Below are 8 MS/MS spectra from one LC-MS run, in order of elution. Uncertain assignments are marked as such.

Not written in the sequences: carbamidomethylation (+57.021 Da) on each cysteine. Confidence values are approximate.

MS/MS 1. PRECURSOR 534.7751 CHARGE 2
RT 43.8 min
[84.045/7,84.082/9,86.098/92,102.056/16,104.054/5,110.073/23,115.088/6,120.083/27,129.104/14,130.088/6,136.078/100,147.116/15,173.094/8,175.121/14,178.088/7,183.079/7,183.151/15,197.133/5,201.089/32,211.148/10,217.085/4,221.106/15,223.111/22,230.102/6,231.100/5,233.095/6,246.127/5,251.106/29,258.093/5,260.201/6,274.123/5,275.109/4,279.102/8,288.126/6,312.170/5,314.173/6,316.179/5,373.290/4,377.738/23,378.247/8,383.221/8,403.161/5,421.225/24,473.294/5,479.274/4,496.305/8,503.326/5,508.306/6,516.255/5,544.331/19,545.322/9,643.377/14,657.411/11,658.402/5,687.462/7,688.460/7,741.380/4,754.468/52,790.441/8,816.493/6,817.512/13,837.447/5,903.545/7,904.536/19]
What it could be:
1) DYFFIAHR, more likely than not
Peak identities:
[84.045/7 ?,84.082/9 ?,86.098/92 imm(L/I),102.056/16 ?,104.054/5 ?,110.073/23 imm(H),115.088/6 ?,120.083/27 imm(F),129.104/14 ?,130.088/6 ?,136.078/100 imm(Y),147.116/15 ?,173.094/8 ?,175.121/14 y1,178.088/7 ?,183.079/7 ?,183.151/15 ?,197.133/5 ?,201.089/32 ?,211.148/10 ?,217.085/4 ?,221.106/15 ?,223.111/22 ?,230.102/6 ?,231.100/5 ?,233.095/6 ?,246.127/5 ?,251.106/29 a2,258.093/5 ?,260.201/6 ?,274.123/5 ?,275.109/4 ?,279.102/8 b2,288.126/6 ?,312.170/5 ?,314.173/6 ?,316.179/5 ?,373.290/4 ?,377.738/23 ?,378.247/8 ?,383.221/8 y3,403.161/5 ?,421.225/24 ?,473.294/5 ?,479.274/4 y4-NH3,496.305/8 y4,503.326/5 ?,508.306/6 ?,516.255/5 ?,544.331/19 ?,545.322/9 ?,643.377/14 y5,657.411/11 ?,658.402/5 ?,687.462/7 ?,688.460/7 ?,741.380/4 ?,754.468/52 ?,790.441/8 y6,816.493/6 ?,817.512/13 ?,837.447/5 ?,903.545/7 ?,904.536/19 ?]

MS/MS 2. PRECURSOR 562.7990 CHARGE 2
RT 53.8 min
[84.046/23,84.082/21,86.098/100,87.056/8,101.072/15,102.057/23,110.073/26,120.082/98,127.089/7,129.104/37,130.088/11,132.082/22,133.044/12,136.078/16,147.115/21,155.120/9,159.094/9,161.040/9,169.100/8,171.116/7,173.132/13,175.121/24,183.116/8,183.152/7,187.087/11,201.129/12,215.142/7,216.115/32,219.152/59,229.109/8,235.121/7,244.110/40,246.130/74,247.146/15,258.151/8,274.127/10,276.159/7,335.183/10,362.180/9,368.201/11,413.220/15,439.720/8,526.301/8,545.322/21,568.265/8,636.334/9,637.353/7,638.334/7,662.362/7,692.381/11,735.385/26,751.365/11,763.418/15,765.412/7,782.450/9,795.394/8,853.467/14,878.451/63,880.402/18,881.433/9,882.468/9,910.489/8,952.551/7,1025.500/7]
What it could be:
1) FVDAFQLER, about even
Peak identities:
[84.046/23 imm(E-H2O),84.082/21 ?,86.098/100 imm(L/I),87.056/8 ?,101.072/15 imm(Q),102.057/23 imm(E),110.073/26 ?,120.082/98 imm(F),127.089/7 ?,129.104/37 ?,130.088/11 ?,132.082/22 ?,133.044/12 ?,136.078/16 ?,147.115/21 ?,155.120/9 ?,159.094/9 ?,161.040/9 ?,169.100/8 ?,171.116/7 ?,173.132/13 ?,175.121/24 y1,183.116/8 ?,183.152/7 ?,187.087/11 ?,201.129/12 ?,215.142/7 ?,216.115/32 ?,219.152/59 a2,229.109/8 ?,235.121/7 ?,244.110/40 ?,246.130/74 ?,247.146/15 b2,258.151/8 ?,274.127/10 ?,276.159/7 ?,335.183/10 ?,362.180/9 b3,368.201/11 ?,413.220/15 ?,439.720/8 y7 2+,526.301/8 ?,545.322/21 ?,568.265/8 ?,636.334/9 ?,637.353/7 ?,638.334/7 ?,662.362/7 ?,692.381/11 y5,735.385/26 ?,751.365/11 ?,763.418/15 y6,765.412/7 ?,782.450/9 ?,795.394/8 ?,853.467/14 ?,878.451/63 y7,880.402/18 ?,881.433/9 ?,882.468/9 ?,910.489/8 ?,952.551/7 ?,1025.500/7 ?]

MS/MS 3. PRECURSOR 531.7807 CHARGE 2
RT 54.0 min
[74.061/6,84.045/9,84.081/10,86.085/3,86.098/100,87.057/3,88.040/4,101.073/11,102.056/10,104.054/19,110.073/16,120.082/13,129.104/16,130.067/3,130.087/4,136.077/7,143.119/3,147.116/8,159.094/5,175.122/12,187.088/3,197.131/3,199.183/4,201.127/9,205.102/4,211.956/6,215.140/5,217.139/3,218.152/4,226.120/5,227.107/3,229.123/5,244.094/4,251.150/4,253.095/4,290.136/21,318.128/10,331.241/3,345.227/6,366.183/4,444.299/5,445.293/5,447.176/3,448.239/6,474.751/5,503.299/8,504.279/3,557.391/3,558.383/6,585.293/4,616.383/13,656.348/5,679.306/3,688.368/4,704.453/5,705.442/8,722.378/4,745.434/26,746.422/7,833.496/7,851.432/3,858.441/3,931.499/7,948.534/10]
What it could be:
1) MWELSAVAR, almost certain
Matched intensity: 49%
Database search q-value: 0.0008
Protein's organism: Homo sapiens
Peptide ends: one end was not made by the enzyme
Peak identities:
[74.061/6 ?,84.045/9 imm(E-H2O),84.081/10 ?,86.085/3 ?,86.098/100 imm(L/I),87.057/3 ?,88.040/4 ?,101.073/11 ?,102.056/10 imm(E),104.054/19 imm(M),110.073/16 ?,120.082/13 ?,129.104/16 ?,130.067/3 ?,130.087/4 ?,136.077/7 ?,143.119/3 ?,147.116/8 ?,159.094/5 imm(W),175.122/12 y1,187.088/3 ?,197.131/3 ?,199.183/4 ?,201.127/9 int. LS,205.102/4 ?,211.956/6 ?,215.140/5 ?,217.139/3 ?,218.152/4 ?,226.120/5 ?,227.107/3 ?,229.123/5 ?,244.094/4 ?,251.150/4 ?,253.095/4 ?,290.136/21 a2,318.128/10 b2,331.241/3 ?,345.227/6 y3,366.183/4 ?,444.299/5 ?,445.293/5 ?,447.176/3 b3,448.239/6 ?,474.751/5 ?,503.299/8 y5,504.279/3 ?,557.391/3 ?,558.383/6 ?,585.293/4 ?,616.383/13 y6,656.348/5 ?,679.306/3 ?,688.368/4 ?,704.453/5 ?,705.442/8 ?,722.378/4 ?,745.434/26 y7,746.422/7 ?,833.496/7 ?,851.432/3 ?,858.441/3 ?,931.499/7 y8,948.534/10 ?]

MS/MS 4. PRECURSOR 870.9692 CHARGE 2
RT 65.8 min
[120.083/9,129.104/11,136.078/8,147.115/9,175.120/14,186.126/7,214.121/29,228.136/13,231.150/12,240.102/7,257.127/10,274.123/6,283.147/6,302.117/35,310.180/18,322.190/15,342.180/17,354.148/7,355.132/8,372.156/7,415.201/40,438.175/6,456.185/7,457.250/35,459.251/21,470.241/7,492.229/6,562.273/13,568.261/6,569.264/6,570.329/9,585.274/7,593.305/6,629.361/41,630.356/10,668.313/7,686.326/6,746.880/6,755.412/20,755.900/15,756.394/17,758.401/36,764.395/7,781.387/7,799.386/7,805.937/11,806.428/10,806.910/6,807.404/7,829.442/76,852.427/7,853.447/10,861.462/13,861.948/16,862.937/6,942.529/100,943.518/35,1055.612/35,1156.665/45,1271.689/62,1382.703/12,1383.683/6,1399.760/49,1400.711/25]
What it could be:
1) GGVQQDTILAEGLHFR, almost certain
Matched intensity: 62%
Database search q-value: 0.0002
Protein's organism: Homo sapiens
Peptide ends: one end was not made by the enzyme
Peak identities:
[120.083/9 imm(F),129.104/11 ?,136.078/8 ?,147.115/9 ?,175.120/14 y1,186.126/7 a3,214.121/29 b3,228.136/13 int. VQ,231.150/12 ?,240.102/7 ?,257.127/10 int. QQ,274.123/6 ?,283.147/6 ?,302.117/35 ?,310.180/18 ?,322.190/15 y2,342.180/17 b4,354.148/7 ?,355.132/8 ?,372.156/7 int. QQD,415.201/40 ?,438.175/6 ?,456.185/7 ?,457.250/35 ?,459.251/21 y3,470.241/7 b5,492.229/6 ?,562.273/13 ?,568.261/6 ?,569.264/6 ?,570.329/9 y10-NH3 2+,585.274/7 b6,593.305/6 ?,629.361/41 y5,630.356/10 ?,668.313/7 b7-H2O,686.326/6 b7,746.880/6 ?,755.412/20 y13-H2O 2+,755.900/15 y13-NH3 2+,756.394/17 ?,758.401/36 y6,764.395/7 ?,781.387/7 b8-H2O,799.386/7 ?,805.937/11 ?,806.428/10 ?,806.910/6 ?,807.404/7 ?,829.442/76 y7,852.427/7 ?,853.447/10 ?,861.462/13 ?,861.948/16 parent-H2O 2+,862.937/6 ?,942.529/100 y8,943.518/35 ?,1055.612/35 y9,1156.665/45 y10,1271.689/62 y11,1382.703/12 y12-NH3,1383.683/6 ?,1399.760/49 y12,1400.711/25 ?]

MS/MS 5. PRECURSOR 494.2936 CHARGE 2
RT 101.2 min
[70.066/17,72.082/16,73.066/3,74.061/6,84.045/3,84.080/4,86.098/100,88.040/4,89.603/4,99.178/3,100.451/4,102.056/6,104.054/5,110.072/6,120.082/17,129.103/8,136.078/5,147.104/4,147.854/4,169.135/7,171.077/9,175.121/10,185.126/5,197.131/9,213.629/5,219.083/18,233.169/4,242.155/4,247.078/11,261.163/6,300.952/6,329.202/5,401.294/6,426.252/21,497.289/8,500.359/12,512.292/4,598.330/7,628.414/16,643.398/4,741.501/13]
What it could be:
1) DMLQVLLR, almost certain
Matched intensity: 53%
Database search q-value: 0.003
Protein's organism: Homo sapiens
Peptide ends: one end was not made by the enzyme
Peak identities:
[70.066/17 ?,72.082/16 imm(V),73.066/3 ?,74.061/6 ?,84.045/3 imm(Q-NH3),84.080/4 ?,86.098/100 imm(L/I),88.040/4 a1,89.603/4 ?,99.178/3 ?,100.451/4 ?,102.056/6 ?,104.054/5 imm(M),110.072/6 ?,120.082/17 ?,129.103/8 ?,136.078/5 ?,147.104/4 ?,147.854/4 ?,169.135/7 ?,171.077/9 ?,175.121/10 y1,185.126/5 ?,197.131/9 ?,213.629/5 ?,219.083/18 a2,233.169/4 ?,242.155/4 ?,247.078/11 b2,261.163/6 ?,300.952/6 ?,329.202/5 ?,401.294/6 y3,426.252/21 ?,497.289/8 ?,500.359/12 y4,512.292/4 ?,598.330/7 ?,628.414/16 y5,643.398/4 ?,741.501/13 y6]

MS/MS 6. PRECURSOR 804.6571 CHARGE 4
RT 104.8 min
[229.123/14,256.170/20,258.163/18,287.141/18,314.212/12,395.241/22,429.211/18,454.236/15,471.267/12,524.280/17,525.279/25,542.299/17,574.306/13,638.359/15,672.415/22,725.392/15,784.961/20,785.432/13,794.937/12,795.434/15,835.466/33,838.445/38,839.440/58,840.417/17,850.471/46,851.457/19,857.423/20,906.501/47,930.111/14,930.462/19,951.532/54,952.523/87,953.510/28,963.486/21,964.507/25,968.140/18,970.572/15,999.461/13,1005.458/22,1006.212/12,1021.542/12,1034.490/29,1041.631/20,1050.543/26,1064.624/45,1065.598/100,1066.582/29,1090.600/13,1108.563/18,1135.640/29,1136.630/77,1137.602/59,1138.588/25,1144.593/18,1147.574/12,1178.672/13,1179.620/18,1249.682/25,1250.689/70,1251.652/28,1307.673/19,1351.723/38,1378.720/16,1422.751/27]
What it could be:
1) WVN[Deamidated]EAQEAASSDNIMVQYHALGLLYHVR, about even
2) WVNEAQ[Deamidated]EAASSDNIMVQYHALGLLYHVR, less likely
The fragments leave the site open.
Peak identities (top candidate):
[229.123/14 ?,256.170/20 ?,258.163/18 a2,287.141/18 ?,314.212/12 ?,395.241/22 ?,429.211/18 ?,454.236/15 ?,471.267/12 ?,524.280/17 ?,525.279/25 ?,542.299/17 ?,574.306/13 y4,638.359/15 ?,672.415/22 ?,725.392/15 ?,784.961/20 ?,785.432/13 ?,794.937/12 ?,795.434/15 ?,835.466/33 ?,838.445/38 ?,839.440/58 ?,840.417/17 ?,850.471/46 y14 2+,851.457/19 ?,857.423/20 ?,906.501/47 ?,930.111/14 ?,930.462/19 ?,951.532/54 ?,952.523/87 ?,953.510/28 ?,963.486/21 ?,964.507/25 ?,968.140/18 ?,970.572/15 y8,999.461/13 ?,1005.458/22 ?,1006.212/12 ?,1021.542/12 y17 2+,1034.490/29 ?,1041.631/20 y9,1050.543/26 ?,1064.624/45 ?,1065.598/100 ?,1066.582/29 ?,1090.600/13 ?,1108.563/18 y19 2+,1135.640/29 ?,1136.630/77 ?,1137.602/59 ?,1138.588/25 ?,1144.593/18 ?,1147.574/12 ?,1178.672/13 y10,1179.620/18 y21 2+,1249.682/25 ?,1250.689/70 ?,1251.652/28 ?,1307.673/19 ?,1351.723/38 ?,1378.720/16 ?,1422.751/27 ?]

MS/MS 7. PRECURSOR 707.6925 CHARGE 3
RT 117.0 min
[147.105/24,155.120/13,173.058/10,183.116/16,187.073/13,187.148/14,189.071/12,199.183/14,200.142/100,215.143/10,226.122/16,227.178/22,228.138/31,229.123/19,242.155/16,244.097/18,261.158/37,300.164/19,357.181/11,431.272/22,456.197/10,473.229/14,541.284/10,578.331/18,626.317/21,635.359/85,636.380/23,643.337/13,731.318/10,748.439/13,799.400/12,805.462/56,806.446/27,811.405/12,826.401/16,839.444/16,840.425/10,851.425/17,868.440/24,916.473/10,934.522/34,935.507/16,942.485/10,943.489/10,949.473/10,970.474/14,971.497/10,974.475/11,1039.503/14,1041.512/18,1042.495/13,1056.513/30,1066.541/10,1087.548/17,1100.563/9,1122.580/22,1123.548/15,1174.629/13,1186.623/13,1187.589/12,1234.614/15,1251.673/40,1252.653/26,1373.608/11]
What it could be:
1) IGMGNIGPAGMGMEGIGFGINK, highly likely
Matched intensity: 36%
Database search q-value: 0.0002
Protein's organism: Homo sapiens
Peptide ends: one end was not made by the enzyme
Peak identities:
[147.105/24 ?,155.120/13 ?,173.058/10 ?,183.116/16 ?,187.073/13 ?,187.148/14 ?,189.071/12 ?,199.183/14 ?,200.142/100 ?,215.143/10 ?,226.122/16 int. GPA,227.178/22 ?,228.138/31 ?,229.123/19 ?,242.155/16 ?,244.097/18 ?,261.158/37 y2,300.164/19 ?,357.181/11 int. EGIG,431.272/22 y4,456.197/10 b5-NH3,473.229/14 b5,541.284/10 ?,578.331/18 y5,626.317/21 ?,635.359/85 y6,636.380/23 ?,643.337/13 b7,731.318/10 ?,748.439/13 y7,799.400/12 ?,805.462/56 y8,806.446/27 ?,811.405/12 b9,826.401/16 ?,839.444/16 ?,840.425/10 ?,851.425/17 b10-NH3,868.440/24 b10,916.473/10 y9-H2O,934.522/34 y9,935.507/16 ?,942.485/10 ?,943.489/10 ?,949.473/10 ?,970.474/14 ?,971.497/10 ?,974.475/11 ?,1039.503/14 ?,1041.512/18 ?,1042.495/13 ?,1056.513/30 b12,1066.541/10 ?,1087.548/17 ?,1100.563/9 ?,1122.580/22 y11,1123.548/15 ?,1174.629/13 ?,1186.623/13 ?,1187.589/12 ?,1234.614/15 ?,1251.673/40 ?,1252.653/26 ?,1373.608/11 b15]

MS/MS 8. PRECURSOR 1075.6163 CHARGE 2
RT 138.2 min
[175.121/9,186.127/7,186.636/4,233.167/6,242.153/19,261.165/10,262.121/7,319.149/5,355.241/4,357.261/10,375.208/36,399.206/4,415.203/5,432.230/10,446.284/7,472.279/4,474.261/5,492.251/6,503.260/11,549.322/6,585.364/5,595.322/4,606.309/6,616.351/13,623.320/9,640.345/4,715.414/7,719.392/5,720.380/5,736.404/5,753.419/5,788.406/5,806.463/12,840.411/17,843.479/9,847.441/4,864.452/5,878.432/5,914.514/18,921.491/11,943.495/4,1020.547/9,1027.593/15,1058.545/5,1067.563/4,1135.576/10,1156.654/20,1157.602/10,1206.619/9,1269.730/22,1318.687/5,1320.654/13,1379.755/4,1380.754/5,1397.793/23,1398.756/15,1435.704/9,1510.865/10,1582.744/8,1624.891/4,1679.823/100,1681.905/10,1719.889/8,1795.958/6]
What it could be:
1) LQLNGNLQLELAQVLAQER, almost certain
Matched intensity: 38%
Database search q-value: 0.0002
Protein's organism: Homo sapiens
Peak identities:
[175.121/9 y1,186.127/7 ?,186.636/4 ?,233.167/6 ?,242.153/19 b2,261.165/10 ?,262.121/7 ?,319.149/5 ?,355.241/4 b3,357.261/10 ?,375.208/36 ?,399.206/4 ?,415.203/5 y3-NH3,432.230/10 y3,446.284/7 ?,472.279/4 ?,474.261/5 ?,492.251/6 ?,503.260/11 y4,549.322/6 ?,585.364/5 ?,595.322/4 ?,606.309/6 ?,616.351/13 y5,623.320/9 b6-NH3,640.345/4 b6,715.414/7 y6,719.392/5 ?,720.380/5 ?,736.404/5 b7-NH3,753.419/5 b7,788.406/5 ?,806.463/12 ?,840.411/17 ?,843.479/9 y7,847.441/4 ?,864.452/5 b8-NH3,878.432/5 ?,914.514/18 y8,921.491/11 ?,943.495/4 ?,1020.547/9 ?,1027.593/15 y9,1058.545/5 ?,1067.563/4 ?,1135.576/10 ?,1156.654/20 y10,1157.602/10 ?,1206.619/9 ?,1269.730/22 y11,1318.687/5 ?,1320.654/13 ?,1379.755/4 y12-H2O,1380.754/5 y12-NH3,1397.793/23 y12,1398.756/15 ?,1435.704/9 ?,1510.865/10 y13,1582.744/8 ?,1624.891/4 y14,1679.823/100 ?,1681.905/10 y15,1719.889/8 ?,1795.958/6 y16]

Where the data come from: Species of origin: Homo sapiens. The proteins were cleaved with trypsin. The instrument in this experiment was Q Exactive; ions were fragmented by HCD.